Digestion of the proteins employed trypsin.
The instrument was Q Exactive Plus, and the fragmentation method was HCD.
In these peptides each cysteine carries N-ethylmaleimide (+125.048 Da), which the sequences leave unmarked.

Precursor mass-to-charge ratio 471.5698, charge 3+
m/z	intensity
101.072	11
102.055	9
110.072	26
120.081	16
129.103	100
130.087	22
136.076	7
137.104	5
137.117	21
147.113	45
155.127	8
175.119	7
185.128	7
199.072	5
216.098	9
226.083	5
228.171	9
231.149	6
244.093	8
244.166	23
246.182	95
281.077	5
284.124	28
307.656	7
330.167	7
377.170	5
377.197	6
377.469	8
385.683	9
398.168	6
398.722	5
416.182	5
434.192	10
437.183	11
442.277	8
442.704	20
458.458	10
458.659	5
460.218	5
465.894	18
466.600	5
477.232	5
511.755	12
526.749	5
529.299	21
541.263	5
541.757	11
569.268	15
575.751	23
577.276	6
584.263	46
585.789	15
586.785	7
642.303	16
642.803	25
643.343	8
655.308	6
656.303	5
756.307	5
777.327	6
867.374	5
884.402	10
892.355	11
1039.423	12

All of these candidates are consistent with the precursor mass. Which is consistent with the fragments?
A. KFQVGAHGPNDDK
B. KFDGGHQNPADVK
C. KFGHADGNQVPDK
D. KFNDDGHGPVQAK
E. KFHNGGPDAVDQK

The peptide is KFDGGHQNPADVK (B). b and y ions with a match: 4 for A, 13 for B, 4 for C, 3 for D and 3 for E.

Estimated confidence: confident
What each peak is: imm(Q) (101.072) | imm(H) (110.072) | imm(F) (120.081) | y1-H2O (129.103) | y1-NH3 (130.087) | y1 (147.113) | b4-NH3 2+ (216.098) | y2-H2O (228.171) | y2 (246.182) | PAD internal (284.124) | b7-NH3 2+ (377.170) | y7-H2O 2+ (377.197) | b7 2+ (385.683) | NPAD internal (398.168) | b8-NH3 2+ (434.192) | b8 2+ (442.704) | precursor-NH3 3+ (465.894) | y10 2+ (511.755) | b10 2+ (526.749) | y5 (529.299) | y11 2+ (569.268) | b11-NH3 2+ (575.751) | b11 2+ (584.263) | b6 (642.303) | y12 2+ (642.803) | y6 (643.343) | b8-NH3 (867.374) | b8 (884.402)